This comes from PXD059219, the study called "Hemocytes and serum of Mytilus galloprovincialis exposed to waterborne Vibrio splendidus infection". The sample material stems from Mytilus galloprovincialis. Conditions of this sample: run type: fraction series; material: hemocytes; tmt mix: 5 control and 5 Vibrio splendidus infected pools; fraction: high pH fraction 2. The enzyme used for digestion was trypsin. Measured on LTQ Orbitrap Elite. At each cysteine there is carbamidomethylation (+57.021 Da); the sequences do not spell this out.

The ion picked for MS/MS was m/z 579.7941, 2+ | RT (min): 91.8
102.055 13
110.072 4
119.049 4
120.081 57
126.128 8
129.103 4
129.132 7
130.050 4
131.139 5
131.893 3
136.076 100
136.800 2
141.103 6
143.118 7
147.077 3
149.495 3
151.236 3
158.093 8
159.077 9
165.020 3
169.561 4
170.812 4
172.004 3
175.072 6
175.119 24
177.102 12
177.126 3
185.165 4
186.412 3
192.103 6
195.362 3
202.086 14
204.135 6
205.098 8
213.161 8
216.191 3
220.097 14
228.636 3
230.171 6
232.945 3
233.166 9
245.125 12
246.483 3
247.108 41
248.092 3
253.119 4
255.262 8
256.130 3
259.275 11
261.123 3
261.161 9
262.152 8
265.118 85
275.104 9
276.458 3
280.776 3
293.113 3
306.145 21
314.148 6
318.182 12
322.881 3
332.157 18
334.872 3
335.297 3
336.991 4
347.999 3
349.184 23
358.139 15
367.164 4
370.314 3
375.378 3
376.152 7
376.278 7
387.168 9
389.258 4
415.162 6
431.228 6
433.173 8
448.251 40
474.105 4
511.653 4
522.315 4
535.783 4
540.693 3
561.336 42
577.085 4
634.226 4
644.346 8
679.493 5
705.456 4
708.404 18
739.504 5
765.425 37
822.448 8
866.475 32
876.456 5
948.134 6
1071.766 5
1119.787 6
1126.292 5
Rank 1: EYTGFLVSSR (0.99)
Formula: C52H79N13O17
Share of listed intensity explained: 63%
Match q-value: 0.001
Measured neutral mass: 1157.574 Da
Order not fixed by the main ion series: E1-Y2
Fragment assignments: {"102.055": "a1", "120.081": "immonium F", "136.076": "immonium Y", "147.077": "internal SS-CO", "158.093": "y1-NH3", "159.077": "internal TG", "175.072": "internal SS", "175.119": "y1", "177.102": "internal GF-CO", "185.165": "internal LV-CO", "205.098": "internal GF", "213.161": "internal LV", "233.166": "internal FL-CO", "245.125": "y2-NH3", "261.161": "internal FL", "262.152": "y2", "265.118": "a2", "275.104": "b2-H2O", "293.113": "b2", "306.145": "internal TGF", "318.182": "internal GFL", "332.157": "y3-NH3", "349.184": "y3", "376.152": "b3-H2O", "431.228": "y4-NH3", "433.173": "b4-H2O", "448.251": "y4", "561.336": "y5", "708.404": "y6", "765.425": "y7", "866.475": "y8"}